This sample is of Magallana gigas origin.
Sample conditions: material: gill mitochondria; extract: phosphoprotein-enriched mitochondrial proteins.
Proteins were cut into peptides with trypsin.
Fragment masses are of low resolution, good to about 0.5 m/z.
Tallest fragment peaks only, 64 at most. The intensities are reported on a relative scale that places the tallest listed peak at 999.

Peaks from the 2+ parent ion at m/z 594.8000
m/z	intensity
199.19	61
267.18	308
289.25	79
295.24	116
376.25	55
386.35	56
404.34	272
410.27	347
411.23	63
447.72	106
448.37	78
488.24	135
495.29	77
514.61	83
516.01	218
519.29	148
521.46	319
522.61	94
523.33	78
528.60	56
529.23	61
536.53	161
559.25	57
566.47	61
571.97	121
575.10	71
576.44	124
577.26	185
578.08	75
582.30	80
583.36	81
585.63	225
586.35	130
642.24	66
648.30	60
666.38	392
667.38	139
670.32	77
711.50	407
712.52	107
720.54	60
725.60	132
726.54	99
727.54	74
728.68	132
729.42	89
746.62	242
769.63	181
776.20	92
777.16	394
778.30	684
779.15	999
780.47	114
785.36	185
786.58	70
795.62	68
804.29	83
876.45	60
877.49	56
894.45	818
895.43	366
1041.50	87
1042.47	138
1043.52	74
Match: FFDLFDKEK
Probability correct: 99%
Alternatives: none
PTMs: none; Molecular formula: C58H81N11O16; Monoisotopic mass: 1187.5863 Da; Share of listed intensity explained: 43%; Bonds covered: 7 of 8; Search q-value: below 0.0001
Interpreted peaks: a_2 267.18, b_2 295.24, y_3-H2O 386.35, y_3 404.34, b_3 410.27, b_3 M+1 411.23, y_7++ 447.72, a_4 495.29, y_4 519.29, y_8++ 521.46, b_4 523.33, p-H2O++ 585.63, a_5 642.24, y_5-H2O 648.30, y_5 666.38, y_5 M+1 667.38, b_5 670.32, b_6 785.36, y_7-H2O 876.45, y_7 894.45, y_7 M+1 895.43, y_8 1041.50, b_8 1042.47, b_8 M+1 1043.52